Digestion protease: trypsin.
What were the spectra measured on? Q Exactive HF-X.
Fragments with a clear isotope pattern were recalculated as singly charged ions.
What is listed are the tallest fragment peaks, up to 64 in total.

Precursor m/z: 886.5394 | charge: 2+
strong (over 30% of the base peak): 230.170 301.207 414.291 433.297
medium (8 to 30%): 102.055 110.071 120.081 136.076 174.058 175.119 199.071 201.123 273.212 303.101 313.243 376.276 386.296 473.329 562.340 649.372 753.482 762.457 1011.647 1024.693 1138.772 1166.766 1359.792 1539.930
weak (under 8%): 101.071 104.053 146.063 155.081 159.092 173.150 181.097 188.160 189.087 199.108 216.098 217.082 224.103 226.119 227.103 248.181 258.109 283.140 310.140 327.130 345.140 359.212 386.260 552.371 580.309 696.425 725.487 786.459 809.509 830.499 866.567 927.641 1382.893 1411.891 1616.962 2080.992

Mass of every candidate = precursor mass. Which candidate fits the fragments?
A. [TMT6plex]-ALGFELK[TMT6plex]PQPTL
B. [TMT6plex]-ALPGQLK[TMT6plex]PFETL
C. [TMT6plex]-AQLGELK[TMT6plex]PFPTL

[TMT6plex]-ALPGQLK[TMT6plex]PFETL, candidate B. b and y ions matched to peaks: 3 for A, 6 for B and 2 for C.

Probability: 99%
Annotated peaks: imm Q 101.07; imm E 102.06; imm F 120.08; tag ion 230.17; a1 273.21; int(PGQ) 283.14; b1 301.21; a2 386.30; b2 414.29; b5 696.43; int(PGQLK[TMT6plex]) 753.48; b6 809.51; a7 1138.77; b7 1166.77; b10 1539.93